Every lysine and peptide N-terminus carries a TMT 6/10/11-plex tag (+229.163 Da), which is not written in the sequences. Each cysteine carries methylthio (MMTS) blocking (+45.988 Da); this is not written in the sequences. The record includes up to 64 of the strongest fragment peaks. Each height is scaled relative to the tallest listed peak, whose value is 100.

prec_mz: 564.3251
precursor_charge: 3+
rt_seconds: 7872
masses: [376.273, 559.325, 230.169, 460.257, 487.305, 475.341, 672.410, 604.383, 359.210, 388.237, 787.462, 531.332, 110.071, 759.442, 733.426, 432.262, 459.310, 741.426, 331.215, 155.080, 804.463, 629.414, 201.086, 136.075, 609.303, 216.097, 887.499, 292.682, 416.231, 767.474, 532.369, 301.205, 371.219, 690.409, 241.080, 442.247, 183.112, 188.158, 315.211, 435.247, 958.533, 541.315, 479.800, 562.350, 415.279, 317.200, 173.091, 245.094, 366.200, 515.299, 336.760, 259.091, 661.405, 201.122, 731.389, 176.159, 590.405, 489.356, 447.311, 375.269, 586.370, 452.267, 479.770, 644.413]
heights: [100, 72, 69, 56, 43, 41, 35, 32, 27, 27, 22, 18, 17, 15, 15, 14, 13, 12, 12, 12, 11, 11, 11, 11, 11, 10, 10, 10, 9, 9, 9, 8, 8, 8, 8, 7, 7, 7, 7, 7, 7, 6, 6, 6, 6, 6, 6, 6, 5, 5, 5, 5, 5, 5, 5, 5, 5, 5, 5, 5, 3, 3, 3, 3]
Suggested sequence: ETVLSQAEEVK
Confidence: 0.99
Could also be: nothing close
Monoisotopic mass: 1689.9555 Da | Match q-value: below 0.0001 | From protein: A-kinase anchor protein 5 (Akap5, P24587) | Residues: 363-373 | Precursor neutral mass: 1689.953 Da | Residues whose order the peaks leave open: none
Interpreted peaks: 376.27 is y1, 559.33 is b3, 230.17 is intact tag, 460.26 is b2, 475.34 is y2, 672.41 is b4, 604.38 is y3, 359.21 is b1, 531.33 is a3, 759.44 is b5, 733.43 is y4, 432.26 is a2, 741.43 is b5-H2O, 331.22 is a1, 804.46 is y5, 201.09 is AE internal, 216.10 is SQ internal, 887.50 is b6, 241.08 is EE-H2O internal, 442.25 is b2-H2O, 183.11 is TV-H2O internal, 958.53 is b7, 541.32 is b3-H2O, 173.09 is AE-CO internal, 259.09 is EE internal, 201.12 is TV internal, 586.37 is y3-H2O, 644.41 is a4

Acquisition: Organisms in this study: Mus musculus and Rattus norvegicus. Peptides were produced with trypsin as the protease. The experiment used Q Exactive HF as its mass spectrometer.